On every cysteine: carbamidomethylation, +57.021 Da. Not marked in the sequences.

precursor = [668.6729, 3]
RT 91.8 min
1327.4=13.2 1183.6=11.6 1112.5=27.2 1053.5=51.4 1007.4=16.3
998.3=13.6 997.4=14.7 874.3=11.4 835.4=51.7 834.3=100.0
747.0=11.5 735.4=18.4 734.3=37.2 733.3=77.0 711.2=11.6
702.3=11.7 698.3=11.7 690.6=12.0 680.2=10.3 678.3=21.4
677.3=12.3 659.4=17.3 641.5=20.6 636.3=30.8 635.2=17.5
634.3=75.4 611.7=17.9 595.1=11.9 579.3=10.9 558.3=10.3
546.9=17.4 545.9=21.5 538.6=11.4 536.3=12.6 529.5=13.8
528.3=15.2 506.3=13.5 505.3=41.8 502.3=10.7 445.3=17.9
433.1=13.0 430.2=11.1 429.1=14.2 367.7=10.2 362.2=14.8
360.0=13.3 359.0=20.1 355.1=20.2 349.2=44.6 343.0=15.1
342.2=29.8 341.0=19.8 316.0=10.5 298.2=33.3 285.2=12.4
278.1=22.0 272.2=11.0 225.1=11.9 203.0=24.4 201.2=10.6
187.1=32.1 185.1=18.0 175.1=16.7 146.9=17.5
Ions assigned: 834.3: y(8) | 733.3: y(7) | 634.3: y(6) | 835.4: y(8) 13C | 349.2: y(3) | 505.3: y(5) | 298.2: b(3)-H2O | 636.3: b(12)++ or y(12)++ | 1112.5: y(10) | 203.0: b(2) | 278.1: y(2) | 185.1: b(2)-H2O | 635.2: y(6) 13C | 175.1: a(2) or y(3)++ | 1007.4: b(10) | 997.4: y(9) | 506.3: y(5) 13C | 1327.4: y(13) | 536.3: a(5) | 677.3: b(6) | 1183.6: y(11) | 316.0: b(3) | 367.7: b(7)++ or y(7)++
Top candidate: TTIFTLGSADYTVEGVAMK
Certainty: 0.99
Mass error: +2.4 ppm
Share of listed intensity explained: 50%
Backbone bonds with an ion: 12 of 18
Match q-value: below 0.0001
From protein: Copper amine oxidase domain protein (HMPREF0389_01225, D6GSY8)
Position in protein: 582-600
Taxon: Filifactor alocis
Precursor neutral mass: 2002.997 Da
Residues whose order the peaks leave open: F4-L6, G7-S8, G15-V16, M18-K19

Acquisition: The specimen is from Filifactor alocis. The sample: material: cells; medium: fastidious anaerobe agar; time: 3 days; extract: tryptic digest (PreOmics iST). The enzyme used for digestion was trypsin. Recorded with HCD fragmentation (instrument: Orbitrap Fusion). Fragment masses are of low resolution, good to about 0.5 m/z.